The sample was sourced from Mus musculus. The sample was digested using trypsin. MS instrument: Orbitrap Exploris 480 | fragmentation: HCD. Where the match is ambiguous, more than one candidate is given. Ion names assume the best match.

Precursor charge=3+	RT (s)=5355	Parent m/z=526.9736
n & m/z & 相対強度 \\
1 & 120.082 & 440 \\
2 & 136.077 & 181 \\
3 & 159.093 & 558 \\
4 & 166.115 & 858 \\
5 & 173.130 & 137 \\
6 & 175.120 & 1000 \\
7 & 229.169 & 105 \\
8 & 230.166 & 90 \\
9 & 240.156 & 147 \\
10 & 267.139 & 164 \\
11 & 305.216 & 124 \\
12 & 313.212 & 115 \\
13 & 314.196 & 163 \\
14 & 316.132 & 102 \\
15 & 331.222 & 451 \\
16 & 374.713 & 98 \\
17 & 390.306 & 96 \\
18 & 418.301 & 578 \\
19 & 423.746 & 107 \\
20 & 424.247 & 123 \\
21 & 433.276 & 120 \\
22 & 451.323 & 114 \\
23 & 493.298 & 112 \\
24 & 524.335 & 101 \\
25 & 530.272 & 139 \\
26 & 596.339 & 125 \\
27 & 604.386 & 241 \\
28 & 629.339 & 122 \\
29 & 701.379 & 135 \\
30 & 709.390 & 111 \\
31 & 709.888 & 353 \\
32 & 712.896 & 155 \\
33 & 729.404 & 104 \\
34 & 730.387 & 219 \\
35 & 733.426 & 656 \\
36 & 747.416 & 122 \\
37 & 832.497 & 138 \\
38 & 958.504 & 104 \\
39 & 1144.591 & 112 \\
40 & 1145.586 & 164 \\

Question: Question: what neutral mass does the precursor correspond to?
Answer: 1577.899 Da, calculated as (m/z − 1.00728) × 3.

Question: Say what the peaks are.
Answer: 175.120 -> y1+, 331.222 -> y2+, 166.115 -> y2++, 747.416 -> y6+, 423.746 -> y7++, 418.301 -> b1+, 604.386 -> b2+, 733.426 -> b3+, 832.497 -> b4+, 313.212 -> y2-H2O+, 314.196 -> y2-NH3+, 530.272 -> y4-NH3+, 629.339 -> y5-NH3+, 729.404 -> y6-H2O+, 730.387 -> y6-NH3+, 958.504 -> y8-NH3+, 1144.591 -> y9-NH3+, 390.306 -> a1+, 316.132 -> int. WE, 159.093 -> immonium W, 305.216 -> tag ion

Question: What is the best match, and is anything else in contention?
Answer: [+304.2071]-LWEVTVTDRR
Reliability: 0.99
Other contenders: none found

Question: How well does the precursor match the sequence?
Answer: The m/z should be 526.9690 in theory, so the error is +8.8 ppm.

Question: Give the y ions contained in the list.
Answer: y1, y2, y6 and y7.

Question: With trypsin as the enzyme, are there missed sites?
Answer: Total missed: 1 (after R9).